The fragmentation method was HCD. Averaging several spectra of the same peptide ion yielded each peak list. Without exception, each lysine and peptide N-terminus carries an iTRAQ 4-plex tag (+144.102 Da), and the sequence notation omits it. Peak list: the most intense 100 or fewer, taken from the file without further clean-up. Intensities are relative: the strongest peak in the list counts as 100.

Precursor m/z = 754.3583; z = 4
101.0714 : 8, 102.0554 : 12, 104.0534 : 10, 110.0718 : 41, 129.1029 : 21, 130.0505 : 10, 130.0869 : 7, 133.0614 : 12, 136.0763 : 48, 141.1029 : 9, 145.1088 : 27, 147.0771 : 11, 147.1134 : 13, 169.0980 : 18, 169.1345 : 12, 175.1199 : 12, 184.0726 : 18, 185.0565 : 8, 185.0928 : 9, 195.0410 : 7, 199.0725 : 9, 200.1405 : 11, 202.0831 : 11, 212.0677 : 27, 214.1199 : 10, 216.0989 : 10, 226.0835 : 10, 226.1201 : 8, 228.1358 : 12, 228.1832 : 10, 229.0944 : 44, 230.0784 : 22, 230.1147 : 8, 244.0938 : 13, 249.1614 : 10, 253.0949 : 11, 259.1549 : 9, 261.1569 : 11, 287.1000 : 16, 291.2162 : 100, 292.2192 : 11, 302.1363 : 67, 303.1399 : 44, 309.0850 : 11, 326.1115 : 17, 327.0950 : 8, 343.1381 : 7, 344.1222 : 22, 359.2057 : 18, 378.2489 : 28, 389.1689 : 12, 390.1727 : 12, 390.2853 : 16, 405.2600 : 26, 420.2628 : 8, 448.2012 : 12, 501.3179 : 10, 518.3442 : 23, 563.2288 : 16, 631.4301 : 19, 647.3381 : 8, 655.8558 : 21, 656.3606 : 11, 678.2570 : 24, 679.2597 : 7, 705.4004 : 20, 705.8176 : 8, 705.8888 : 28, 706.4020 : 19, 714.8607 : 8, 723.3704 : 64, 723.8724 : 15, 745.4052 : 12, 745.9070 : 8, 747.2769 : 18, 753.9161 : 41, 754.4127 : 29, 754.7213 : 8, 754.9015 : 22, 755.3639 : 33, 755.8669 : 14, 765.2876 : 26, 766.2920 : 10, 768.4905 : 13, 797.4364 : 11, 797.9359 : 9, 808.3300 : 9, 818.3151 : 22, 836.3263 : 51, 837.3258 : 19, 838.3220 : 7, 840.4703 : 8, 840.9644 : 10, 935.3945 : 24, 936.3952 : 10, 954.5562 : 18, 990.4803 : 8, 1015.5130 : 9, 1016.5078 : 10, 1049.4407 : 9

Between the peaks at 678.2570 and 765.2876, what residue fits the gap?
A difference of 87.0306 is observed; it matches serine (S), residue mass 87.0320.

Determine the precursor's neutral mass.
M = (m/z − 1.00728) × 4 = 3013.404 Da.

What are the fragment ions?
291.2162 y1 +K, 390.2853 y2 +V, 518.3442 y3 +Q, 631.4301 y4 +I, 768.4905 y5 +H, 954.5562 y7 +GE, 655.8558 y10^2+ +NNQ, 797.4364 y13^2+ +SPV, 448.2012 b3 +MGD, 563.2288 b4 +D, 678.2570 b5 +D, 765.2876 b6 +S, 836.3263 b7 +A, 935.3945 b8 +V, 1049.4407 b9 +N, 501.3179 y3-NH3, 647.3381 y10-NH3^2+, 745.4052 y12-NH3^2+, 747.2769 b6-H2O, 818.3151 b7-H2O, 808.3300 a7, 343.1381 int. NNN, 101.0714 imm Q, 102.0554 imm E, 104.0534 imm M, 110.0718 imm H, 145.1088 cleaved tag, 292.2192 y1 isotope, 656.3606 y10^2+ isotope, 679.2597 b5 isotope, 745.9070 y12-NH3^2+ isotope, 766.2920 b6 isotope, 797.9359 y13^2+ isotope, 837.3258 b7 isotope, 838.3220 b7 2nd isotope, 936.3952 b8 isotope

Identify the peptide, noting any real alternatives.
MGDDDSAVNNNGSSPVNNQGEHIQVK, probability 99%